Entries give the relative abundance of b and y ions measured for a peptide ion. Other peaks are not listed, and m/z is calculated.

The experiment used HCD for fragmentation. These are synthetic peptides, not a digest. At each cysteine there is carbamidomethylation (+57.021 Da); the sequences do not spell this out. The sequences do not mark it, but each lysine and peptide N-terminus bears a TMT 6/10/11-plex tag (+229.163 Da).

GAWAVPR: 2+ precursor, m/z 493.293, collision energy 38
[175.119,28%] y1
[272.172,28%] y2
[287.192,8%] b1
[358.229,14%] b2
[371.240,3%] y3
[442.277,6%] y4
[544.308,31%] b3
[615.345,100%] b4
[628.357,7%] y5
[699.394,6%] y6
[714.414,37%] b5

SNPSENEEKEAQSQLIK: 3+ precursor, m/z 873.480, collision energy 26
[317.202,28%] b1
[376.276,100%] y1
[431.245,72%] b2
[489.360,46%] y2
[602.444,32%] y3
[615.330,5%] b4
[730.502,17%] y4
[737.383,29%] b9^2
[744.373,20%] b5
[751.969,48%] y9^2
[801.904,74%] b10^2
[816.490,34%] y10^2
[817.534,47%] y5
[837.423,52%] b11^2
[881.012,7%] y11^2
[901.452,61%] b12^2
[938.033,27%] y12^2
[944.968,23%] b13^2
[945.593,9%] y6
[1002.554,5%] y13^2
[1008.997,32%] b14^2
[1065.539,39%] b15^2
[1094.597,55%] y15^2
[1122.081,43%] b16^2
[1145.673,10%] y8

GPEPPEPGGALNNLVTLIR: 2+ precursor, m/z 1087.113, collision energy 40
[175.119,25%] y1
[287.192,49%] b1
[288.203,6%] y2
[384.244,11%] b2
[401.287,7%] y3
[502.335,9%] y4
[513.287,100%] b3
[601.403,6%] y5
[610.340,13%] b4
[669.399,6%] y13^2
[707.393,2%] b5
[714.487,7%] y6
[828.530,7%] y7
[830.973,15%] y16^2
[836.435,49%] b6
[942.573,9%] y8
[990.509,3%] b8
[1047.531,4%] b9
[1055.657,7%] y9
[1118.568,11%] b10
[1126.694,4%] y10
[1183.716,9%] y11
[1231.652,6%] b11
[1240.737,7%] y12
[1337.790,93%] y13
[1345.695,6%] b12
[1459.738,3%] b13
[1466.833,10%] y14
[1563.885,23%] y15
[1660.938,63%] y16
[1772.938,3%] b16
[1887.033,4%] y18

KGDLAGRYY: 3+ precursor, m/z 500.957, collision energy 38
[182.081,15%] y1
[294.218,6%] b1^2
[322.728,3%] b2^2
[345.145,10%] y2
[380.242,100%] b3^2
[436.784,15%] b4^2
[472.302,17%] b5^2
[500.813,16%] b6^2
[558.267,2%] y4
[629.304,4%] y5
[742.388,17%] y6
[857.415,1%] y7
[914.437,5%] y8

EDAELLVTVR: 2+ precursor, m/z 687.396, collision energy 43
[175.119,100%] y1
[274.187,11%] y2
[359.213,19%] b1
[375.235,9%] y3
[474.240,42%] b2
[474.303,6%] y4
[545.277,18%] b3
[587.388,6%] y5
[674.319,87%] b4
[700.472,14%] y6
[787.404,68%] b5
[829.514,2%] y7
[999.556,6%] b7
[1015.578,7%] y9
[1100.604,2%] b8

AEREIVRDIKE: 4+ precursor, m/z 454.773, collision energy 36
[148.060,18%] y1
[293.679,35%] b3^2
[301.207,24%] b1
[358.200,12%] b4^2
[361.887,12%] b7^3
[400.230,53%] b8^3
[414.742,18%] b5^2
[430.250,41%] b2
[445.269,18%] y5^2
[462.947,29%] y9^3
[464.277,24%] b6^2
[494.803,41%] y6^2
[505.318,71%] y2
[505.961,12%] y10^3
[551.345,100%] y7^2
[599.841,12%] b8^2
[615.866,47%] y8^2
[618.402,18%] y3
[656.383,12%] b9^2
[733.429,6%] y4

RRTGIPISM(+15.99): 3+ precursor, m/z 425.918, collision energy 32
[166.053,60%] y1
[253.085,50%] y2
[271.690,2%] b2^2
[350.724,13%] b4^2
[407.266,49%] b5^2
[455.793,100%] b6^2
[463.222,2%] y4
[512.335,97%] b7^2
[555.851,38%] b8^2
[700.442,2%] b4
[813.526,3%] b5
[910.578,4%] b6

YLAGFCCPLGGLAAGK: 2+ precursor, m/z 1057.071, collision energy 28
[376.276,42%] y1
[393.234,70%] b1
[433.297,80%] y2
[504.334,55%] y3
[506.318,75%] b2
[575.371,51%] y4
[577.355,100%] b3
[634.376,33%] b4
[688.456,17%] y5
[745.477,23%] y6
[768.897,7%] y13^2
[781.445,43%] b5
[802.498,61%] y7
[860.957,14%] y15^2
[941.475,33%] b6
[1012.635,69%] y9
[1101.506,54%] b7
[1172.666,29%] y10
[1311.643,22%] b9
[1332.697,28%] y11
[1368.664,13%] b10
[1479.765,7%] y12
[1536.786,24%] y13
[1538.770,9%] b12
[1607.823,13%] y14
[1609.807,11%] b13
[1720.908,10%] y15

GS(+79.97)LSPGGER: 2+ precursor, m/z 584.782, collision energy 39
[175.119,100%] y1
[287.192,29%] b1
[304.162,4%] y2
[361.183,6%] y3
[418.204,7%] y4
[454.190,11%] b2
[515.257,82%] y5
[567.274,5%] b3
[602.289,24%] y6
[654.306,7%] b4
[715.373,31%] y7
[751.359,1%] b5
[808.380,1%] b6
[865.402,2%] b7
[994.444,2%] b8